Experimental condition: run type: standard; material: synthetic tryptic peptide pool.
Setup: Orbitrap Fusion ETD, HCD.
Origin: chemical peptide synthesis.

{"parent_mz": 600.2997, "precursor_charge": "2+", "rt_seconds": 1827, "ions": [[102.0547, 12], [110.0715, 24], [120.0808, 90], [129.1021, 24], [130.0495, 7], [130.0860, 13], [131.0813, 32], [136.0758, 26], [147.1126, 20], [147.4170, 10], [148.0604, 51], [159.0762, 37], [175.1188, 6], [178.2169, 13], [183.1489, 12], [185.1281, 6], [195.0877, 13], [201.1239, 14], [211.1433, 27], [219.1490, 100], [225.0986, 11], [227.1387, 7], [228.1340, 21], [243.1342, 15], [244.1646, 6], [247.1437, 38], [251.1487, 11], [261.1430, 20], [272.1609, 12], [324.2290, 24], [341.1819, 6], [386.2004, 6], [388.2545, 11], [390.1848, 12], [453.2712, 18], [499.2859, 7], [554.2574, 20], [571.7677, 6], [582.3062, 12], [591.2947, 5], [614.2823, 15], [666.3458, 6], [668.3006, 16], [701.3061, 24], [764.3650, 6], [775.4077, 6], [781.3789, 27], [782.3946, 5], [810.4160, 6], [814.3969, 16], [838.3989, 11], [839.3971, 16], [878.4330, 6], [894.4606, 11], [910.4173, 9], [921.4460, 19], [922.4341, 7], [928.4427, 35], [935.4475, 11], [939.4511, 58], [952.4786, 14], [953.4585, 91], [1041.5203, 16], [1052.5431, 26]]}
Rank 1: SALNLSHSELE 99%
Modifications: none
Chemical formula: C50H82N14O20
Error: +1.6 ppm
Termini: one end was not made by the enzyme
Order not fixed by the main ion series: S1-A2, H7-S8
Assigned peaks: 102.0547 -> imm. E; 110.0715 -> imm. H; 130.0495 -> y1-H2O+; 131.0813 -> a2+; 148.0604 -> y1+; 159.0762 -> b2+; 243.1342 -> y2-H2O+; 244.1646 -> a3+; 261.1430 -> y2+; 272.1609 -> b3+; 386.2004 -> b4+; 390.1848 -> y3+; 499.2859 -> b5+; 591.2947 -> p-H2O++; 614.2823 -> y5+; 701.3061 -> y6+; 810.4160 -> b8+; 814.3969 -> y7+; 910.4173 -> y8-H2O+; 921.4460 -> b9-H2O+; 922.4341 -> b9-NH3+; 928.4427 -> y8+; 939.4511 -> b9+; 1041.5203 -> y9+; 1052.5431 -> b10+